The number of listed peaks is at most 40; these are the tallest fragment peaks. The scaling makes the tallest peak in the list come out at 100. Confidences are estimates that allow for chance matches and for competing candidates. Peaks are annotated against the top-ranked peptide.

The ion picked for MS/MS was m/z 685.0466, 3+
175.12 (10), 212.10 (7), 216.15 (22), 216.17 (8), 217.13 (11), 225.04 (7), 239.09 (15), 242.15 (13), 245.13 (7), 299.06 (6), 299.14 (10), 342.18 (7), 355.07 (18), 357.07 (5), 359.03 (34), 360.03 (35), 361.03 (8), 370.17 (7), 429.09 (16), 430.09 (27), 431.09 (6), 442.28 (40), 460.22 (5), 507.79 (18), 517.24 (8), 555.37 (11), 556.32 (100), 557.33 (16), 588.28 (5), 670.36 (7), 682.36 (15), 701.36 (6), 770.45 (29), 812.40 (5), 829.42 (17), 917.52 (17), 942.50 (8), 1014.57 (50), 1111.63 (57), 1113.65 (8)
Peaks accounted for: 175.12: y1, 442.28: y4, 555.37: y5, 770.45: y7, 917.52: y8, 1014.57: y9, 507.79: y9^2+, 1111.63: y10, 556.32: y10^2+, 242.15: b2, 682.36: b7, 829.42: b8, 942.50: b9, 812.40: b8-NH3, 212.10: internal PN, 217.13: internal PF-CO, 245.13: internal PF, 299.14: internal PNS, 342.18: internal PPF, 460.22: internal PFSQ, 517.24: internal PNSAF, 670.36: internal PPFSQI
Sequence: LQAPNSAFLPPFSQIPVAR 99%
Elemental formula: C96H149N25O25
Monoisotopic mass: 2052.1156 Da
Precursor mass error: +1.1 ppm
Explained intensity: 64%
From protein: Uncharacterized protein (HERILL_LOCUS122, A0A7R8YLT3)
Position in protein: 18-36
Organism: Hermetia illucens
Neutral mass: 2052.118 Da
Order taken from the database: L1-Q2, A3-A7, S13-Q14, P16-A18

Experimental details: Organism of origin: Hermetia illucens. Experimental condition: material: whole larvae; time: fifth-instar larvae, 24 h after challenge; treatment: untreated control; extract: 8 M urea lysate, ultrafiltration filtrate (peptides). Enzyme: none (no digestion step). Spectra were acquired by HCD fragmentation; the instrument was Q Exactive HF-X.